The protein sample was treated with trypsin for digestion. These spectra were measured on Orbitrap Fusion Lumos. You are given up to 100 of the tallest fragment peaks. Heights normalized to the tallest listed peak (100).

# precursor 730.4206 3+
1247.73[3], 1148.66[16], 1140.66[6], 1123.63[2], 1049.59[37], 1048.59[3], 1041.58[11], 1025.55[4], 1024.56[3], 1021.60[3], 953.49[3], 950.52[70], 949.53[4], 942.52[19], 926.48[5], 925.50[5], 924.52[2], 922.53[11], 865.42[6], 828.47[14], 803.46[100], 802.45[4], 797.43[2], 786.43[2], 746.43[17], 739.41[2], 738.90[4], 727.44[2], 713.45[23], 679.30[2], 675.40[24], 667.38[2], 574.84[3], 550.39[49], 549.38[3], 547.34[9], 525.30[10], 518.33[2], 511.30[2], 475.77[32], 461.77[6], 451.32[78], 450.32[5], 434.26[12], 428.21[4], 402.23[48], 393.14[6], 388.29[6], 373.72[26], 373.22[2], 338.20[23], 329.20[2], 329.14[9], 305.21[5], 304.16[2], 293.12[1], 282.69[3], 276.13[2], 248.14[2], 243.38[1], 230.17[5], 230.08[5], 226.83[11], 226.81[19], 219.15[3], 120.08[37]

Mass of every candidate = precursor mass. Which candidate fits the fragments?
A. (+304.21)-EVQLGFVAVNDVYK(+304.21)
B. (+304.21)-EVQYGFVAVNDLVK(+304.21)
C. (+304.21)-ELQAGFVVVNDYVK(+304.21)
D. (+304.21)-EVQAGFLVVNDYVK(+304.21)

Choice C ((+304.21)-ELQAGFVVVNDYVK(+304.21)). Matched b and y ions: 8 for A, 3 for B, 16 for C and 11 for D.

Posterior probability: 99%
Annotated peaks: b5 at 803.46 | y1 at 451.32 | b6 at 950.52 | y2 at 550.39 | b7 at 1049.59 | Imm-F at 120.08 | b3 at 675.40 | y3 at 713.45 | y5 at 942.52 | b4 at 746.43 | b8 at 1148.66 | y4 at 828.47 | b1 at 434.26 | a6 at 922.53 | y6 at 1041.58 | b2 at 547.34 | internal-VND at 329.14 | internal-NDY at 393.14 | y7 at 1140.66 | intact tag at 305.21 | internal-ND at 230.08 | y5-NH3 at 925.50 | internal-VVND at 428.21 | a7 at 1021.60 | b9 at 1247.73 | y6-NH3 at 1024.56 | y5-H2O at 924.52 | y7-NH3 at 1123.63 | b5-NH3 at 786.43 | internal-GFV at 304.16 | internal-AGF at 276.13